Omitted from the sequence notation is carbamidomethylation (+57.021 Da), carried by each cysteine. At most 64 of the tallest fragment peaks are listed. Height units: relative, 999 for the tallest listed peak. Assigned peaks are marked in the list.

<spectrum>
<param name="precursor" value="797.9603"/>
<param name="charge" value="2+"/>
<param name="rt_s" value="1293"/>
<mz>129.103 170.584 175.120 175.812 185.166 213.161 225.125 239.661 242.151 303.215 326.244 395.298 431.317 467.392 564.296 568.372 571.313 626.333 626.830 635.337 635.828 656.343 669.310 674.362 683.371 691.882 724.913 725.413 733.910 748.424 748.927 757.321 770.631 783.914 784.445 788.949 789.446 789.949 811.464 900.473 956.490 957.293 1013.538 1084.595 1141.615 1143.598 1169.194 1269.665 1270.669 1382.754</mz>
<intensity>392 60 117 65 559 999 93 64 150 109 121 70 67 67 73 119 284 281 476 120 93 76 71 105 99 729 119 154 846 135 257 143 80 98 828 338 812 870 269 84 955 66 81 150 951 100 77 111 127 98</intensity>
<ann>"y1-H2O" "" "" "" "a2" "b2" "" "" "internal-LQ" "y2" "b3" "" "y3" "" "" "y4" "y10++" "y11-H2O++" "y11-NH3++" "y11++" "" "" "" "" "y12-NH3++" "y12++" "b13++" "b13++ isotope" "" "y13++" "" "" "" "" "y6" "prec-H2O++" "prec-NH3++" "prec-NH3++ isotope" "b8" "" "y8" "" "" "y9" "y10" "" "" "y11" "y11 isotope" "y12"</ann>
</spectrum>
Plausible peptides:
* VLLQGKGDSEHKRK (prob. 0.99)
Calculated monoisotopic mass: 1593.8951 Da
Error: +6.9 ppm
Explained intensity: 79%
Bond coverage: 11 of 13
Observed mass: 1593.906 Da

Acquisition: The sample was prepared from Homo sapiens. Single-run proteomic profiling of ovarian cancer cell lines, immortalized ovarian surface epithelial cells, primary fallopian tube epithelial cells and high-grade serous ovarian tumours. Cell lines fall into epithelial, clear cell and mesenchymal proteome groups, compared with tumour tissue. Protein digestion was performed with trypsin. These are HCD spectra.